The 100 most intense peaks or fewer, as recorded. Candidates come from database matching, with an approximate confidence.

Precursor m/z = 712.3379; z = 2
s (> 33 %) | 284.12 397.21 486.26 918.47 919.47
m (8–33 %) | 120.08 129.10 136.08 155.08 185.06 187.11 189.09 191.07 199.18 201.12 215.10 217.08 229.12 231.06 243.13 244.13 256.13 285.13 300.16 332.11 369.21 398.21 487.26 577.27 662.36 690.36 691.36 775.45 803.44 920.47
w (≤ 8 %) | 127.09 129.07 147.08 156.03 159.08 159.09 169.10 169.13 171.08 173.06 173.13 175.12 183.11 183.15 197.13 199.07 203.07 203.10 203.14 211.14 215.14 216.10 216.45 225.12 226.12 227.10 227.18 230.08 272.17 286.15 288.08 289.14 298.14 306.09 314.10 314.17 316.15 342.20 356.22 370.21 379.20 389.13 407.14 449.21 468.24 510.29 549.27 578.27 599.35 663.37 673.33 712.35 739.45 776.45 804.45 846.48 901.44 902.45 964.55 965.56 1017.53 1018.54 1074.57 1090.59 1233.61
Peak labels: 191.07 y2+, 306.09 y3+, 407.14 y4+, 286.15 b2+, 449.21 b3+, 577.27 b4+, 690.36 b5+, 803.44 b6+, 918.47 b7+, 1017.53 b8+, 1233.61 b10+, 173.06 y2-H2O+, 288.08 y3-H2O+, 389.13 y4-H2O+, 673.33 b5-NH3+, 901.44 b7-NH3+, 549.27 a4+, 662.36 a5+, 775.45 a6+, 298.14 internal DVT-H2O, 314.10 internal TDD-H2O, 316.15 internal DVT, 332.11 internal TDD, 342.20 internal LLD, 136.08 immonium Y, 578.27 b4+ M+1, 663.37 a5+ M+1, 691.36 b5+ M+1, 776.45 a6+ M+1, 804.45 b6+ M+1, 902.45 b7-NH3+ M+1, 919.47 b7+ M+1, 920.47 b7+ M+2, 1018.54 b8+ M+1
Ranked matches:
1. REYQLLDVTDDG: 99%
Modifications: none | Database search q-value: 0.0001 | Observed mass: 1422.661 Da | Order not shown by the fragments: R1-E2, D11-G12

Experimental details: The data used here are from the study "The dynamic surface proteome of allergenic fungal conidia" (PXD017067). Experimental condition: organism: Alternaria alternata; material: resting conidia. The digest was prepared with trypsin. Spectrometer: Q Exactive.